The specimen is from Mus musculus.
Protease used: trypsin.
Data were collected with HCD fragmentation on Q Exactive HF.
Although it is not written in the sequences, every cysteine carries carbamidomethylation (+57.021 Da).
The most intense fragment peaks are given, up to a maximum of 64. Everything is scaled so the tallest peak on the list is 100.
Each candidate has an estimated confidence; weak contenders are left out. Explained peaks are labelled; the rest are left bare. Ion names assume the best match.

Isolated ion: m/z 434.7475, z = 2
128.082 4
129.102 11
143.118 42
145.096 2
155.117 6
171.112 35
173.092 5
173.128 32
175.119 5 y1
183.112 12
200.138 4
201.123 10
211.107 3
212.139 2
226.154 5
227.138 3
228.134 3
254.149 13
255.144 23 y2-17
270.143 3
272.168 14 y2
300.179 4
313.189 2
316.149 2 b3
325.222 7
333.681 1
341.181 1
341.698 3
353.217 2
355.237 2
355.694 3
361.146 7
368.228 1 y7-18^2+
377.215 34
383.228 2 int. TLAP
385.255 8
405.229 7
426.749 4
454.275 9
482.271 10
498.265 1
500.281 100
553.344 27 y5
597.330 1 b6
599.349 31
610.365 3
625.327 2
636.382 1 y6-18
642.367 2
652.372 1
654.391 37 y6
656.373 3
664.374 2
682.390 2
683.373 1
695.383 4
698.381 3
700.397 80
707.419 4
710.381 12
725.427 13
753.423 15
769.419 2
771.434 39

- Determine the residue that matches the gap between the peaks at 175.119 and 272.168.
  The step is 97.049; proline (P) has residue mass 97.053 and matches it.

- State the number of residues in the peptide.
  Peptide length = 8 residues.

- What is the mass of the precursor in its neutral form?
  From (m/z − 1.00728) × 2 we get 867.480 Da.

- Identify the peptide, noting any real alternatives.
  DVTLAPPR
Confidence: 95%
Not ruled out: none close

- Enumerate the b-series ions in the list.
  b3 and b6.

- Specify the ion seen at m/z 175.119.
  The ion y1 gives the peak at m/z 175.119; it corresponds to the last residue (R), charge 1+.

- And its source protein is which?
  Uncharacterized protein (2310033P09Rik, Q3UVP4), residues 124 to 131.